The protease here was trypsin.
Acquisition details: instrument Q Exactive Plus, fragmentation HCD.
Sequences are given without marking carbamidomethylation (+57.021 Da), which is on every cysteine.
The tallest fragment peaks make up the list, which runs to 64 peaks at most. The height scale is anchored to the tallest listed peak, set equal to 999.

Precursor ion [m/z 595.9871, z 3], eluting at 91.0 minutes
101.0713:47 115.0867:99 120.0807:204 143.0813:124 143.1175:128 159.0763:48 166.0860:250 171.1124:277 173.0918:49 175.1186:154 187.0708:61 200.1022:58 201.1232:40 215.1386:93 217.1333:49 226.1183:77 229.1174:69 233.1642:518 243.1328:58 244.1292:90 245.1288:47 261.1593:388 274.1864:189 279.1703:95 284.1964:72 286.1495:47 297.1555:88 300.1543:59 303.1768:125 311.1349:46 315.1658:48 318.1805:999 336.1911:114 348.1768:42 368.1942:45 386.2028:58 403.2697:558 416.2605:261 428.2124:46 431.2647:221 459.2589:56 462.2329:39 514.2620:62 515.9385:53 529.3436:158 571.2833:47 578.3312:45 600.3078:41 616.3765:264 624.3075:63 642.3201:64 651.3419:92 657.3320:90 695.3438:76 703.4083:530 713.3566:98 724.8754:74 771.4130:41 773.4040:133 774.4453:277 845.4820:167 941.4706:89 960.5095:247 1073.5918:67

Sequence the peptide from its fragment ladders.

The precursor m/z of 595.9871 at charge 3+ translates to a neutral mass of 1784.939 Da.

We read the y series from the C-terminus, starting from water plus a proton (19.018):
y1 175.1186: +156.1008 = R
y2 303.1768: +128.0582 = Q
y3 416.2605: +113.0837 = L/I
y4 529.3436: +113.0831 = L/I
y5 616.3765: +87.0329 = S
y6 703.4083: +87.0318 = S
y7 774.4453: +71.0370 = A
y8 845.4820: +71.0367 = A
y9 960.5095: +115.0275 = D
y10 1073.5918: +113.0823 = L/I
Between the last y ion and the whole peptide (MH+): 712.35 = a gap (residues unknown)

The b ladder begins at 1.007 (a proton) and is read from the N-terminus:
b2 143.0813: +142.0740 = a mass that would fit A + A
b3 244.1292: +101.0479 = T
b4 315.1658: +71.0366 = A
b5 386.2028: +71.0370 = A
b6 514.2620: +128.0592 = Q
b7 642.3201: +128.0581 = Q
b8 713.3566: +71.0365 = A
b10 941.4706: +228.1140 = possibly D + L/I, or E + V

From these steps alone: <gap 142.0740>TAAQQALDAASSLLQR. Each L may be isoleucine.

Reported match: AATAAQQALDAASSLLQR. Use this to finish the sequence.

142.0740 = AA (calculated 142.074)
Its calculated mass is 1784.938 Da, and the precursor gives 1784.939.

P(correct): 99%
Assignments:
mz,ion
703.41,y6
774.45,y7
616.38,y5
416.26,y3
960.51,y9
845.48,y8
529.34,y4
175.12,y1
303.18,y2
143.08,b2
115.09,a2
713.36,b8
244.13,b3
941.47,b10
297.16,b4-H2O
226.12,b3-H2O
695.34,b8-H2O
1073.59,y10
642.32,b7
624.31,b7-H2O
514.26,b6
300.15,internal-ALD
386.20,b5
315.17,b4
286.15,y2-NH3
101.07,imm(Q)
428.21,internal-QALD
368.19,b5-H2O